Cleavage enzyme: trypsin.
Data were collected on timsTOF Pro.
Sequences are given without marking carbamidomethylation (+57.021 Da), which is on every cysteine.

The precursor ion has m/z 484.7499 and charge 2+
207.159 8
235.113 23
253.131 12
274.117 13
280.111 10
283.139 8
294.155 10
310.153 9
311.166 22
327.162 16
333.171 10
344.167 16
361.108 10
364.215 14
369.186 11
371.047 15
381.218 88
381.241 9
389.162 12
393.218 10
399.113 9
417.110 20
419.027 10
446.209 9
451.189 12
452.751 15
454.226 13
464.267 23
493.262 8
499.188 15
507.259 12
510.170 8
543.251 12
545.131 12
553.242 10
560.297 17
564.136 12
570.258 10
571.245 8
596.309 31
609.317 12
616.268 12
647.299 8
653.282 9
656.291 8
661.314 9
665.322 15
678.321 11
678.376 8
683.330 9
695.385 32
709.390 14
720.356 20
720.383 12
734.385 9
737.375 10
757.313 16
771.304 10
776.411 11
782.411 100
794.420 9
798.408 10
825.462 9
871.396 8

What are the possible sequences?
WSVNTPHK 95%

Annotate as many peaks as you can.
y3 381.218
y5 596.309
y6 695.385
y7 782.411
b2 274.117
y4-H2O 464.267
b5-H2O 570.258
b5-NH3 571.245

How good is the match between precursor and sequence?
The m/z should be 484.7511 in theory, so the error is -2.4 ppm.

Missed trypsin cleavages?
Zero.

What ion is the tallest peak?
The ion observed at m/z 782.411 is y7. It represents the last 7 residues (SVNTPHK), charge 1+.

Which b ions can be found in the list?
b2.